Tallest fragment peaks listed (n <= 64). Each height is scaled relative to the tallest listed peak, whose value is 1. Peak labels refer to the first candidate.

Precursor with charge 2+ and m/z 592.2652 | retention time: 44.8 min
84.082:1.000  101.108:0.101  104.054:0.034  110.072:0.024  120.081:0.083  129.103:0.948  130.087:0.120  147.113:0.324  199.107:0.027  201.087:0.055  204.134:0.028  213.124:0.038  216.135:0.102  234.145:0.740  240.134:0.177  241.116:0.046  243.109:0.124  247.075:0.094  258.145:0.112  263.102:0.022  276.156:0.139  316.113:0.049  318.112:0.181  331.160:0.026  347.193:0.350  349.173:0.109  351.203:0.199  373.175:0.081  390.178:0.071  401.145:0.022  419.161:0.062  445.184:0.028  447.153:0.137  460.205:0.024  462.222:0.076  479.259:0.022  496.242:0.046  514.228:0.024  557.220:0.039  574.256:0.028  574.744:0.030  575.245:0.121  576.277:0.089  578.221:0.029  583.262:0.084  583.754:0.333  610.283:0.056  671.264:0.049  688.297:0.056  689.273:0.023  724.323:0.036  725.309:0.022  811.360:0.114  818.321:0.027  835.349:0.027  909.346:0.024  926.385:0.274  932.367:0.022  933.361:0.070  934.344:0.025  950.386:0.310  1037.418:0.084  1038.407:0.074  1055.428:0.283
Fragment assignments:
- 147.113: y1
- 234.145: y2
- 349.173: y3
- 496.242: y4
- 610.283: y5
- 724.323: y6
- 811.360: y7
- 926.385: y8
- 1055.428: y9
- 258.145: b2
- 373.175: b3
- 460.205: b4
- 688.297: b6
- 950.386: b8
- 1037.418: b9
- 129.103: y1-H2O
- 130.087: y1-NH3
- 216.135: y2-H2O
- 331.160: y3-H2O
- 1038.407: y9-NH3
- 240.134: b2-H2O
- 241.116: b2-NH3
- 557.220: b5-NH3
- 671.264: b6-NH3
- 933.361: b8-NH3
- 101.108: a1
- 583.262: parent-H2O^2
- 583.754: parent-NH3^2
- 263.102: internal FD
- 84.082: Imm-K-NH3
- 120.081: Imm-F
First choice: KEDSNNFDSK [99%]
Modified residues: none | Precursor error: +0.5 ppm | Taxon: Saccharomyces cerevisiae | Neutral mass: 1182.516 Da

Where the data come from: The sample is from Saccharomyces cerevisiae. FLAG-tagged Xrn1 interactome affinity purified from yeast, separated by SDS-PAGE, in-gel trypsin digestion, LC-MS/MS on Q Exactive. Conditions of this sample: treatment: anti-FLAG pull-down (bait Xrn1-FLAG); extract: SDS-PAGE in-gel tryptic digest. Protease: trypsin. Measured on Q Exactive (HCD).